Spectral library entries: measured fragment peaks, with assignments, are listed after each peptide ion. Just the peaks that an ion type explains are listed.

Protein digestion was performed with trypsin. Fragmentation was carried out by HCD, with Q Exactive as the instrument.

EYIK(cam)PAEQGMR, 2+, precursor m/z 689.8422
(101.071,4) <immonium Q>,
(136.075,5) <immonium Y>,
(175.118,13) <y1>,
(265.118,13) <a2>,
(275.101,4) <b2-H2O>,
(293.112,22) <b2>,
(487.245,18) <y8²⁺>,
(491.241,6) <y4>,
(543.787,7) <y9²⁺>,
(625.314,3) <y10²⁺>,
(671.335,3) <b5-NH3>,
(680.836,32) <prec-H2O²⁺>,
(788.368,100) <y7>,
(973.481,15) <y8>
Posterior probability: 0.90